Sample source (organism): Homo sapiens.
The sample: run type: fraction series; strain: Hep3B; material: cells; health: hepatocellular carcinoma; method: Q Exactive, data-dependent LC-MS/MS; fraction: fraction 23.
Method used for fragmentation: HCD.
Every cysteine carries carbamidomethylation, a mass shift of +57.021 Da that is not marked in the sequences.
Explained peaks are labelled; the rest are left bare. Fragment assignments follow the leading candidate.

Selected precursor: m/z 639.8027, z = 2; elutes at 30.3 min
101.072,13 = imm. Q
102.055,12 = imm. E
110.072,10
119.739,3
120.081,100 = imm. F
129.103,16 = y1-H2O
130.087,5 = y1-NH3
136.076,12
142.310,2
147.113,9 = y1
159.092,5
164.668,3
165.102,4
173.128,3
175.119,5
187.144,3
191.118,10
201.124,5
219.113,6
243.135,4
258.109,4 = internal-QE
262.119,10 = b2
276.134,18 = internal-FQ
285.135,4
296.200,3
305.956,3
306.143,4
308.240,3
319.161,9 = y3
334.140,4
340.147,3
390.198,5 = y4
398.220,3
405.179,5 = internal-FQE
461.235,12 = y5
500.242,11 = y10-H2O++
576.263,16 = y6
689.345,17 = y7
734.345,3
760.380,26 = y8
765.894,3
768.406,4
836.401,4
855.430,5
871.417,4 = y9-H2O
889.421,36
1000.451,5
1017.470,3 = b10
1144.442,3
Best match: (+43.01)-AFQEALDAAGDK
Est. probability: 99%
Molecular formula: C54H83N15O21
Monoisotopic mass: 1277.5888 Da
Error: +1.6 ppm
Matched intensity: 64%
Bond coverage: 9 of 11
From protein: Thioredoxin (TXN, P10599)
Location: 10-21
Precursor neutral mass: 1277.591 Da
Stretches of unproven order: A1-F2, Q3-E4